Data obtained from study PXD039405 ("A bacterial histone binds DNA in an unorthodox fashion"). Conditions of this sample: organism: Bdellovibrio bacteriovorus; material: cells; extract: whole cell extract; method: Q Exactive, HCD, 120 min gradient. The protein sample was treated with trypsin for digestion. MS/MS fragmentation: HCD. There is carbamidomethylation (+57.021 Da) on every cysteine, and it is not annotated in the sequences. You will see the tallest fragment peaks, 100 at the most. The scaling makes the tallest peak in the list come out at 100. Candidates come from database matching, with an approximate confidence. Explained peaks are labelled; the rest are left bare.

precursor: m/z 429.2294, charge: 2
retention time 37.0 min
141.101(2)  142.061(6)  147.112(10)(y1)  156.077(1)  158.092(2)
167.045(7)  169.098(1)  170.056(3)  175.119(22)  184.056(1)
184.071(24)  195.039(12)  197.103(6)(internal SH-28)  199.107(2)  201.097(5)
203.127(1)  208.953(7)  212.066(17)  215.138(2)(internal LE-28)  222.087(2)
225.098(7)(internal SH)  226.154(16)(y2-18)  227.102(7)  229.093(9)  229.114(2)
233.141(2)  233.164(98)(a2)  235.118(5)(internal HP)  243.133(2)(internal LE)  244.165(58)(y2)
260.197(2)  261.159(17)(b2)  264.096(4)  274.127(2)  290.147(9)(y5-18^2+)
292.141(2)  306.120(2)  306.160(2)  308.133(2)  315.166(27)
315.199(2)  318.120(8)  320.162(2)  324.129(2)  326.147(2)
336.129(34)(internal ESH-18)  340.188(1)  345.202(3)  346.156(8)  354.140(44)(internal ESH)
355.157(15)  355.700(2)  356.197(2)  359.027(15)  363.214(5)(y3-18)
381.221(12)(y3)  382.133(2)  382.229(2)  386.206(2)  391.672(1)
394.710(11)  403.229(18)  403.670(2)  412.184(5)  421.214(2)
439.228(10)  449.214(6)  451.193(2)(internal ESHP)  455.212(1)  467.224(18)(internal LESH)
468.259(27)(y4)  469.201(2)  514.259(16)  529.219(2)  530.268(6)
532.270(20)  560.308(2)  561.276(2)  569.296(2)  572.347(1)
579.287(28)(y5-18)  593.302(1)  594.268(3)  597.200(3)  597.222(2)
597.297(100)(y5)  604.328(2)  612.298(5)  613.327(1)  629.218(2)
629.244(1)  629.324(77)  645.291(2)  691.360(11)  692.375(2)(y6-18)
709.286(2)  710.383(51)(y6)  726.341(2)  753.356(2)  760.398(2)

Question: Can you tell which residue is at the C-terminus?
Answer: It is lysine (K).

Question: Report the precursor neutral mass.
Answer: M = (m/z − 1.00728) × 2 = 856.444 Da.

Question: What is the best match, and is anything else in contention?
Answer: FLESHPK (near certain, 99%)
Likely interfering peptide: NNPEIDR/2 at m/z 429.21, with y1 175.119, b2 229.093, b3 326.147, y3 403.229, y4 532.270, y5 629.324